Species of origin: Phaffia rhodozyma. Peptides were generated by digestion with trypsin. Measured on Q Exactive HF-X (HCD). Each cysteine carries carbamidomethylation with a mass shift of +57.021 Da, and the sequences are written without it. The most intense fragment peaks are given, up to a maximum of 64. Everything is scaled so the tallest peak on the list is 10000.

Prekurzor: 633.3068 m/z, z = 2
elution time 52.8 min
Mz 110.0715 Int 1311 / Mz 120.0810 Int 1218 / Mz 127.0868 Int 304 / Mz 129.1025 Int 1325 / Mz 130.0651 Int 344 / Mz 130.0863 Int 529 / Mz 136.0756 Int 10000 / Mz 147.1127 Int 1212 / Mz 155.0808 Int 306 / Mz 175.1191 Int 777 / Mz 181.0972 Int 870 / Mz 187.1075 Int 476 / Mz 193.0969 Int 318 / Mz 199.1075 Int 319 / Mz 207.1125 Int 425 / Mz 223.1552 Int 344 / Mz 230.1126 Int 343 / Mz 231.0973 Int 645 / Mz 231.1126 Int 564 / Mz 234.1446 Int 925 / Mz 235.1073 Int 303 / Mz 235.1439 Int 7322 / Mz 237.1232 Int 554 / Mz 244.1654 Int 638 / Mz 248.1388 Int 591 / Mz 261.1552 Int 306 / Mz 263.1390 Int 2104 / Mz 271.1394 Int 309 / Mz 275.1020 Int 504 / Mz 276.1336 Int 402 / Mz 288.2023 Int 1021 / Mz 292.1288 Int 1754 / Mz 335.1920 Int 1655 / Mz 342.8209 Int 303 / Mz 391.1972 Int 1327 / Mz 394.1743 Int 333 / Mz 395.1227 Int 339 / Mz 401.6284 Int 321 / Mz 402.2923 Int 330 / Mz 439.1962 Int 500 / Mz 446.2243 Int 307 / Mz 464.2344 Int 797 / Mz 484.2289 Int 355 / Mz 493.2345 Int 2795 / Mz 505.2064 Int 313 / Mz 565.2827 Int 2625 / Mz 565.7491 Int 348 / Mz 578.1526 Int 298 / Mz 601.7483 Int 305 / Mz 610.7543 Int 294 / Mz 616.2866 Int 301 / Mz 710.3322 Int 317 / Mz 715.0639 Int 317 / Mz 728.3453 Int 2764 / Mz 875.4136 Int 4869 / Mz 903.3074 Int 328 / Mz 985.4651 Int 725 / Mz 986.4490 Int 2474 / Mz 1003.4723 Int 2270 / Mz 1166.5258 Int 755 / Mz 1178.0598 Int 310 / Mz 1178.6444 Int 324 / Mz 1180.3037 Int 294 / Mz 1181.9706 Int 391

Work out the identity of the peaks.
| m/z | ion |
|---|---|
| 136.0756 | imm Y |
| 235.1439 | a2 |
| 875.4136 | y7 |
| 493.2345 | y8-H2O(2+) |
| 728.3453 | y6 |
| 565.2827 | y5 |
| 986.4490 | y8-NH3 |
| 1003.4723 | y8 |
| 263.1390 | b2 |
| 292.1288 | int(YQ) |
| 335.1920 | y3 |
| 391.1972 | b3 |
| 129.1025 | y1-H2O |
| 120.0810 | imm F |
| 147.1127 | y1 |
| 234.1446 | y2 |
| 464.2344 | y4 |
| 1166.5258 | y9 |
| 985.4651 | y8-H2O |
| 231.0973 | int(TE) |
| 248.1388 | int(QF-CO) |
| 130.0863 | y1-NH3 |
| 439.1962 | int(YQF) |
| 276.1336 | int(QF) |
| 710.3322 | y6-H2O |
| 446.2243 | y4-H2O |

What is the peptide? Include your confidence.
VYQFYTETSK
Confidence: 0.99

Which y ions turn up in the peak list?
y1, y2, y3, y4, y5, y6, y7, y8 and y9.

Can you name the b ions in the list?
b2 and b3.